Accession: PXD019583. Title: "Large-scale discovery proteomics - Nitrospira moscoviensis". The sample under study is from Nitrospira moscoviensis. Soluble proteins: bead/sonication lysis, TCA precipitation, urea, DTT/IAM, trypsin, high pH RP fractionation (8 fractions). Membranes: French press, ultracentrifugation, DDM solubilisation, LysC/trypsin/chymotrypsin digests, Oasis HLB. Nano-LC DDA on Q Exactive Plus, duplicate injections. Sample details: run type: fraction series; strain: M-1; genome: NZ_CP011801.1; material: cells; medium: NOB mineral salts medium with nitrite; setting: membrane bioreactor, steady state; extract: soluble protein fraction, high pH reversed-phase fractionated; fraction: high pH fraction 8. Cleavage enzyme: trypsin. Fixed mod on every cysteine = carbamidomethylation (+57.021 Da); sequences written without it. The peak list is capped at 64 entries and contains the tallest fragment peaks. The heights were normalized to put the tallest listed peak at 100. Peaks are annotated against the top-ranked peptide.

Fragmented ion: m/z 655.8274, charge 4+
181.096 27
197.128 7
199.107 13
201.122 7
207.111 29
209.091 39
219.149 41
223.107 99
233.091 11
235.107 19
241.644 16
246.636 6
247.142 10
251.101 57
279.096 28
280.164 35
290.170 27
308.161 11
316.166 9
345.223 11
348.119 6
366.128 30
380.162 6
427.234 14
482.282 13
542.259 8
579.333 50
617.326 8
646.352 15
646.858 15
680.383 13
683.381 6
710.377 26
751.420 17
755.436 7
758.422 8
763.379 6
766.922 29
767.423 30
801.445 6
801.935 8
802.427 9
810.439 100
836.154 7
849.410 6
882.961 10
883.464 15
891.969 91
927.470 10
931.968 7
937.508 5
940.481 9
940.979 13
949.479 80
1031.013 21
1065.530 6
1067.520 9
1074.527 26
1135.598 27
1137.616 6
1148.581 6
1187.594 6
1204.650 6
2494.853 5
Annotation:
345.223,y3
482.282,y4
241.644,y4++
579.333,y5
290.170,y5++
680.383,y6
751.420,y7
1135.598,y10
646.352,y11++
710.377,y12++
766.922,y13++
810.439,y14++
891.969,y15++
949.479,y16++
1031.013,y17++
1074.527,y18++
882.961,y15-H2O++
883.464,y15-NH3++
940.481,y16-H2O++
1065.530,y18-H2O++
209.091,b2-H2O
308.161,b3-H2O
542.259,b5-H2O
199.107,a2
197.128,internal PV
201.122,internal SI
207.111,internal FS-CO
219.149,internal VF-CO
223.107,internal SY-CO
233.091,internal SY-H2O
235.107,internal FS
247.142,internal VF
251.101,internal SY
279.096,internal YD
348.119,internal SYD-H2O
366.128,internal SYD
646.858,y11++ iso1
767.423,y13++ iso1
940.979,y16-H2O++ iso1
ID: EPVFSYDYSIQRPTWATPHGLR, 99%
Theoretical neutral mass: 2619.2870 Da | Mass error: -2.5 ppm | Bond coverage: 14 of 21 | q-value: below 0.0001 | Precursor neutral mass: 2619.280 Da | Residues whose order the peaks leave open: E1-F4, P13-W15, G20-R22